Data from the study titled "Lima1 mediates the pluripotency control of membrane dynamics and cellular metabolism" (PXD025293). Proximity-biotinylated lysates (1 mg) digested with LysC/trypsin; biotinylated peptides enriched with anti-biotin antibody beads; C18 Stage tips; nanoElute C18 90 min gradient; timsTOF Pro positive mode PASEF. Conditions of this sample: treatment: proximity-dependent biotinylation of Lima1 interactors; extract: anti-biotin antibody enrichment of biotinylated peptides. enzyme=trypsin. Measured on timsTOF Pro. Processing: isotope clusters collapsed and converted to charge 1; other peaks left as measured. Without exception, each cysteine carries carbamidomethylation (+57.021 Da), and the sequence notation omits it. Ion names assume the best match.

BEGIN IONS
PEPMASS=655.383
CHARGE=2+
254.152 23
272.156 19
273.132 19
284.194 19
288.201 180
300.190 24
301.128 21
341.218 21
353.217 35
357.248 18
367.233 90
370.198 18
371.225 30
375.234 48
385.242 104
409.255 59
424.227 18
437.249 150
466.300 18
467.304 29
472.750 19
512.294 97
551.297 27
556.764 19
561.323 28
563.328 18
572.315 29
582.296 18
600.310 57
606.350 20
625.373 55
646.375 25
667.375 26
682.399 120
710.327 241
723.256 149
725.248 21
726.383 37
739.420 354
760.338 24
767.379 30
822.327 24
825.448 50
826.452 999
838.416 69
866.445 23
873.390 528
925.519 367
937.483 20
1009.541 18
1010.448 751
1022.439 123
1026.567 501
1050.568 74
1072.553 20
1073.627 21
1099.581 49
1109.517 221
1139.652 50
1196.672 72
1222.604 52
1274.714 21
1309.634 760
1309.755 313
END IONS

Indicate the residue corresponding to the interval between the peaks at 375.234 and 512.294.
They sit 137.060 apart, and that matches histidine (H) (residue mass 137.059).

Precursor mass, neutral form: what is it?
That works out to 1308.751 Da: (m/z − 1.00728) × 2.

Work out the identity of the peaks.
826.452 [y8], 1026.567 [y10], 925.519 [y9], 739.420 [y7], 1309.755 [prec], 682.399 [y6], 385.242 [b4], 512.294 [y4], 367.233 [b4-H2O], 1196.672 [y12], 625.373 [y5], 1139.652 [y11], 375.234 [y3], 371.225 [int. GITV], 561.323 [y11-H2O^2+], 667.375 [b8-H2O], 646.375 [prec-H2O^2+], 284.194 [b3], 357.248 [a4], 1009.541 [y10-NH3], 466.300 [b5-H2O]

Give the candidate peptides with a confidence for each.
1. LGITVSGGIHISR, 99%